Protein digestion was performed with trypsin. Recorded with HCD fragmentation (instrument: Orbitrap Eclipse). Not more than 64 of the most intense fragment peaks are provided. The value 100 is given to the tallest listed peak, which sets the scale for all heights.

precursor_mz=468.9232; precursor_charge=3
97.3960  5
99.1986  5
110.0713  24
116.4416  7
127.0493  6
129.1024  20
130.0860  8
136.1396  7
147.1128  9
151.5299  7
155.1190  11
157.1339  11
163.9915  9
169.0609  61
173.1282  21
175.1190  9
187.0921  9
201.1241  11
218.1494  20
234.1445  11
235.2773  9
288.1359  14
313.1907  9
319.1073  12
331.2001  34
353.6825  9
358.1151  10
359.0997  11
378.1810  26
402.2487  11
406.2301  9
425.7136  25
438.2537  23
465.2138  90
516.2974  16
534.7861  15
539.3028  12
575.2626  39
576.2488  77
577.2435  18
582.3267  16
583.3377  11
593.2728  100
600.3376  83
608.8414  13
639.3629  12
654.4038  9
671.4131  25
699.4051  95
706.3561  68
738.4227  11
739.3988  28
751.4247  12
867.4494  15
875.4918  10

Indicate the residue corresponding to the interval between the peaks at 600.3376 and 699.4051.
gap=99.0675; residue=valine (V); residue mass=99.0684

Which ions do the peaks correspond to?
147.1128 [y1]; 218.1494 [y2]; 378.1810 [y3]; 465.2138 [y4]; 593.2728 [y5]; 706.3561 [y6]; 353.6825 [y6 2+]; 600.3376 [b6]; 699.4051 [b7]; 129.1024 [y1-H2O]; 130.0860 [y1-NH3]; 201.1241 [y2-NH3]; 575.2626 [y5-H2O]; 576.2488 [y5-NH3]; 288.1359 [y5-H2O 2+]; 582.3267 [b6-H2O]; 671.4131 [a7]; 319.1073 [int SC(+57.02)A]

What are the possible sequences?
{"KIEATGVIQSC(+57.02)AK": 0.99}

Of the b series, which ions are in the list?
b6 and b7.

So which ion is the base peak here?
The peak at m/z 593.2728 is the ion y5, which here means the last 5 residues (QSCAK), charge 1+.

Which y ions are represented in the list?
y1, y2, y3, y4, y5 and y6.